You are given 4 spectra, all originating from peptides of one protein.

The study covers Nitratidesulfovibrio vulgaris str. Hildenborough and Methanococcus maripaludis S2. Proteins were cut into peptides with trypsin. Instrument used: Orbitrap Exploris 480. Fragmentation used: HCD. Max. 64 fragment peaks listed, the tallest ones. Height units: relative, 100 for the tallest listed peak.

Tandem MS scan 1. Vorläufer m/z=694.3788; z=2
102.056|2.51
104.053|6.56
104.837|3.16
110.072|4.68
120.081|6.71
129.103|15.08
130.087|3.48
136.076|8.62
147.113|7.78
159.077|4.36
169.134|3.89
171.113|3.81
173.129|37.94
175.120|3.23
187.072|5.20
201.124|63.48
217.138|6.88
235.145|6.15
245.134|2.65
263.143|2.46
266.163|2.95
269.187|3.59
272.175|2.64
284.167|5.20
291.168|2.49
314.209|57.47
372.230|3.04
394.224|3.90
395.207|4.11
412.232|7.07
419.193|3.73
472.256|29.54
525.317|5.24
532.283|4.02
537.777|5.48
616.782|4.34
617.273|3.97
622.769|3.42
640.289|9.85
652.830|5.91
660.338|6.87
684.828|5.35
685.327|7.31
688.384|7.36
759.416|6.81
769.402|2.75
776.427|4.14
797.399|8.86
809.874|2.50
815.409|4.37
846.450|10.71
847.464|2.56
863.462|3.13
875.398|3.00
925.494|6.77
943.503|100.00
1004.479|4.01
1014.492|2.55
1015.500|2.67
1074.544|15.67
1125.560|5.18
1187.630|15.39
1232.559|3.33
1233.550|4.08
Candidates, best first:
* TVLMPSAYIQHK | 99%
Matched peaks:
102.056|2.51 = ?
104.053|6.56 = immonium M
104.837|3.16 = ?
110.072|4.68 = immonium H
120.081|6.71 = ?
129.103|15.08 = y1-H2O
130.087|3.48 = y1-NH3
136.076|8.62 = immonium Y
147.113|7.78 = y1
159.077|4.36 = internal SA
169.134|3.89 = ?
171.113|3.81 = ?
173.129|37.94 = a2
175.120|3.23 = ?
187.072|5.20 = ?
201.124|63.48 = b2
217.138|6.88 = internal LM-CO
235.145|6.15 = ?
245.134|2.65 = internal LM
263.143|2.46 = ?
266.163|2.95 = y2-H2O
269.187|3.59 = ?
272.175|2.64 = ?
284.167|5.20 = ?
291.168|2.49 = ?
314.209|57.47 = b3
372.230|3.04 = ?
394.224|3.90 = y3-H2O
395.207|4.11 = y3-NH3
412.232|7.07 = y3
419.193|3.73 = internal PSAY
472.256|29.54 = y8++
525.317|5.24 = y4
532.283|4.02 = ?
537.777|5.48 = y9++
616.782|4.34 = ?
617.273|3.97 = ?
622.769|3.42 = ?
640.289|9.85 = ?
652.830|5.91 = ?
660.338|6.87 = internal PSAYIQ
684.828|5.35 = ?
685.327|7.31 = ?
688.384|7.36 = y5
759.416|6.81 = y6
769.402|2.75 = ?
776.427|4.14 = ?
797.399|8.86 = ?
809.874|2.50 = ?
815.409|4.37 = ?
846.450|10.71 = y7
847.464|2.56 = ?
863.462|3.13 = ?
875.398|3.00 = ?
925.494|6.77 = y8-H2O
943.503|100.00 = y8
1004.479|4.01 = ?
1014.492|2.55 = ?
1015.500|2.67 = ?
1074.544|15.67 = y9
1125.560|5.18 = ?
1187.630|15.39 = y10
1232.559|3.33 = ?
1233.550|4.08 = ?

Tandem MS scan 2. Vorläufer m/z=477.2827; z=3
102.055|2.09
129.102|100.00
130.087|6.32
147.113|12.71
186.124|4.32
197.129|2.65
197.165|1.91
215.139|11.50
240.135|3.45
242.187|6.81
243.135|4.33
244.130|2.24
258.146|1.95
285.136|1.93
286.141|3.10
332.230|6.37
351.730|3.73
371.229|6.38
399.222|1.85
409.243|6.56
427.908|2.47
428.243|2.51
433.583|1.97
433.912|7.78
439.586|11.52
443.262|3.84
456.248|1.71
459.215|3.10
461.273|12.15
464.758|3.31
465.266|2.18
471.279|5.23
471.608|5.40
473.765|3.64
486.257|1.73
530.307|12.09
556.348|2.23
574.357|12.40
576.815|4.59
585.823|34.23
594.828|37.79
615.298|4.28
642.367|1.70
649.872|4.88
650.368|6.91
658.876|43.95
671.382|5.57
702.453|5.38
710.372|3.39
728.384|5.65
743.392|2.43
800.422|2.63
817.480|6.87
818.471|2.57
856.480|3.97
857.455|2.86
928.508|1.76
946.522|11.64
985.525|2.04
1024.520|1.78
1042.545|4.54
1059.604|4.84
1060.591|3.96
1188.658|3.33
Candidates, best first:
* IKEIEDKIEGKK | 99%
Matched peaks:
102.055|2.09 = immonium E
129.102|100.00 = y1-H2O
130.087|6.32 = y1-NH3
147.113|12.71 = y1
186.124|4.32 = internal GK
197.129|2.65 = ?
197.165|1.91 = ?
215.139|11.50 = internal EI-CO
240.135|3.45 = internal KE-H2O
242.187|6.81 = b2
243.135|4.33 = internal EI
244.130|2.24 = internal DK
258.146|1.95 = internal KE
285.136|1.93 = ?
286.141|3.10 = ?
332.230|6.37 = y3
351.730|3.73 = y6++
371.229|6.38 = b3
399.222|1.85 = ?
409.243|6.56 = y7++
427.908|2.47 = ?
428.243|2.51 = ?
433.583|1.97 = ?
433.912|7.78 = ?
439.586|11.52 = y11+++
443.262|3.84 = y4-H2O
456.248|1.71 = ?
459.215|3.10 = ?
461.273|12.15 = y4
464.758|3.31 = y8-H2O++
465.266|2.18 = ?
471.279|5.23 = precursor-H2O+++
471.608|5.40 = precursor-NH3+++
473.765|3.64 = y8++
486.257|1.73 = internal IEDK
530.307|12.09 = y9++
556.348|2.23 = y5-H2O
574.357|12.40 = y5
576.815|4.59 = ?
585.823|34.23 = y10-H2O++
594.828|37.79 = y10++
615.298|4.28 = ?
642.367|1.70 = b11++
649.872|4.88 = y11-H2O++
650.368|6.91 = y11-NH3++
658.876|43.95 = y11++
671.382|5.57 = ?
702.453|5.38 = y6
710.372|3.39 = b6-H2O
728.384|5.65 = b6
743.392|2.43 = ?
800.422|2.63 = ?
817.480|6.87 = y7
818.471|2.57 = ?
856.480|3.97 = b7
857.455|2.86 = ?
928.508|1.76 = y8-H2O
946.522|11.64 = y8
985.525|2.04 = ?
1024.520|1.78 = ?
1042.545|4.54 = ?
1059.604|4.84 = y9
1060.591|3.96 = ?
1188.658|3.33 = y10

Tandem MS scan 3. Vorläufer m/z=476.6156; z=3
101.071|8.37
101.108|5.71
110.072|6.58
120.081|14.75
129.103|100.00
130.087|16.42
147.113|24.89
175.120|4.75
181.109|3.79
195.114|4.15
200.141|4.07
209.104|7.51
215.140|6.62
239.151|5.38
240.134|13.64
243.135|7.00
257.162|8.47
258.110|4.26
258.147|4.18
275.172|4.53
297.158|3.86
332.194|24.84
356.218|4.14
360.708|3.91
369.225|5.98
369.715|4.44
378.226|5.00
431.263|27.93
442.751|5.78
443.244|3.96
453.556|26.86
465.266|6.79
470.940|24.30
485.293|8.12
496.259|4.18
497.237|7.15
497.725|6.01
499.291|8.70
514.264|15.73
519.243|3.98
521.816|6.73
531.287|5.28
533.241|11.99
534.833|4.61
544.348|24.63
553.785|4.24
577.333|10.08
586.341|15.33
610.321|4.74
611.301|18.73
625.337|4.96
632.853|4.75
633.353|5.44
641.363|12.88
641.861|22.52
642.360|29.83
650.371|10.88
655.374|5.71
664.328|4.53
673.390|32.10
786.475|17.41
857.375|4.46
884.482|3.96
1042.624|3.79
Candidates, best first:
* KQEGAKLEIVGQK | 99%
Matched peaks:
101.071|8.37 = immonium Q
101.108|5.71 = a1
110.072|6.58 = ?
120.081|14.75 = ?
129.103|100.00 = y1-H2O
130.087|16.42 = y1-NH3
147.113|24.89 = y1
175.120|4.75 = ?
181.109|3.79 = ?
195.114|4.15 = ?
200.141|4.07 = internal AK
209.104|7.51 = ?
215.140|6.62 = internal LE-CO
239.151|5.38 = b2-H2O
240.134|13.64 = b2-NH3
243.135|7.00 = internal LE
257.162|8.47 = b2
258.110|4.26 = internal QE
258.147|4.18 = y2-NH3
275.172|4.53 = y2
297.158|3.86 = ?
332.194|24.84 = y3
356.218|4.14 = internal LEI
360.708|3.91 = ?
369.225|5.98 = ?
369.715|4.44 = b7-NH3++
378.226|5.00 = b7++
431.263|27.93 = y4
442.751|5.78 = b8++
443.244|3.96 = ?
453.556|26.86 = ?
465.266|6.79 = ?
470.940|24.30 = precursor-NH3+++
485.293|8.12 = ?
496.259|4.18 = b5-H2O
497.237|7.15 = b5-NH3
497.725|6.01 = ?
499.291|8.70 = b9++
514.264|15.73 = b5
519.243|3.98 = ?
521.816|6.73 = y10++
531.287|5.28 = ?
533.241|11.99 = ?
534.833|4.61 = ?
544.348|24.63 = y5
553.785|4.24 = ?
577.333|10.08 = b11++
586.341|15.33 = y11++
610.321|4.74 = ?
611.301|18.73 = ?
625.337|4.96 = b6-NH3
632.853|4.75 = b12-NH3++
633.353|5.44 = b12-NH3++ isotope
641.363|12.88 = b12++
641.861|22.52 = y12-NH3++
642.360|29.83 = b6
650.371|10.88 = y12++
655.374|5.71 = y6-H2O
664.328|4.53 = ?
673.390|32.10 = y6
786.475|17.41 = y7
857.375|4.46 = ?
884.482|3.96 = b8
1042.624|3.79 = y10

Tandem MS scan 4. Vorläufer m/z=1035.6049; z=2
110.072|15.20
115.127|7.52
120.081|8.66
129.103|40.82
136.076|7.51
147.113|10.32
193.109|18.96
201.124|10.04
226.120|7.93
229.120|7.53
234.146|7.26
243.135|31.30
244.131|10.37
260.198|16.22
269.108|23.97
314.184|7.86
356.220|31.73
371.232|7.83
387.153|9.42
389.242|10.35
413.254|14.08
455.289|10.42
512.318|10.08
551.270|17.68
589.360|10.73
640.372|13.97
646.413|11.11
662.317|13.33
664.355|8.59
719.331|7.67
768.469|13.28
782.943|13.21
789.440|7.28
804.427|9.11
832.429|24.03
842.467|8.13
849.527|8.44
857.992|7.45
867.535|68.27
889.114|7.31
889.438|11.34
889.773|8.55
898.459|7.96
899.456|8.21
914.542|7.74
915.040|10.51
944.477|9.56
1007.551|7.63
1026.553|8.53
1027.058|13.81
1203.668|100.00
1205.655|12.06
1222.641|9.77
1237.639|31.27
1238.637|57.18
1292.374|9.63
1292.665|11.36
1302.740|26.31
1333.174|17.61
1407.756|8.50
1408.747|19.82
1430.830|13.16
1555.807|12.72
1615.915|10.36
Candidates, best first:
* LEIVGQKVPVFAAETVEIK | 99%
Matched peaks:
110.072|15.20 = ?
115.127|7.52 = ?
120.081|8.66 = immonium F
129.103|40.82 = y1-H2O
136.076|7.51 = ?
147.113|10.32 = y1
193.109|18.96 = ?
201.124|10.04 = internal TV
226.120|7.93 = ?
229.120|7.53 = internal VE
234.146|7.26 = ?
243.135|31.30 = b2
244.131|10.37 = ?
260.198|16.22 = y2
269.108|23.97 = ?
314.184|7.86 = internal GQK
356.220|31.73 = b3
371.232|7.83 = y3-H2O
387.153|9.42 = ?
389.242|10.35 = y3
413.254|14.08 = internal VGQK
455.289|10.42 = b4
512.318|10.08 = ?
551.270|17.68 = ?
589.360|10.73 = y5
640.372|13.97 = b6
646.413|11.11 = ?
662.317|13.33 = ?
664.355|8.59 = ?
719.331|7.67 = ?
768.469|13.28 = b7
782.943|13.21 = b15-H2O++
789.440|7.28 = y7
804.427|9.11 = ?
832.429|24.03 = ?
842.467|8.13 = y8-H2O
849.527|8.44 = b8-H2O
857.992|7.45 = y16++
867.535|68.27 = b8
889.114|7.31 = ?
889.438|11.34 = ?
889.773|8.55 = ?
898.459|7.96 = ?
899.456|8.21 = ?
914.542|7.74 = y17++
915.040|10.51 = y17++ isotope
944.477|9.56 = ?
1007.551|7.63 = y9
1026.553|8.53 = ?
1027.058|13.81 = ?
1203.668|100.00 = y11
1205.655|12.06 = ?
1222.641|9.77 = ?
1237.639|31.27 = ?
1238.637|57.18 = ?
1292.374|9.63 = ?
1292.665|11.36 = ?
1302.740|26.31 = y12
1333.174|17.61 = ?
1407.756|8.50 = ?
1408.747|19.82 = ?
1430.830|13.16 = y13
1555.807|12.72 = ?
1615.915|10.36 = y15
Another precursor seems to contribute: AAEDKFGLPEIAYISTESK, charge 2, m/z 1035.03; its peaks: y2 234.146, b4 387.153, y5 551.270, b6 662.317, y6 664.355, b8 832.429, y8 898.459, y11 1237.639

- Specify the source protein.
  DUF22 domain-containing protein (MMP1047, Q6LYE4, Methanococcus maripaludis).

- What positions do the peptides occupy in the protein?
  IKEIEDKIEGKK (8-19), KQEGAKLEIVGQK (19-31), LEIVGQKVPVFAAETVEIK (25-43), TVLMPSAYIQHK (61-72).

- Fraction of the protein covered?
  Residues covered: 48; residues in the protein: 121; coverage: 40%.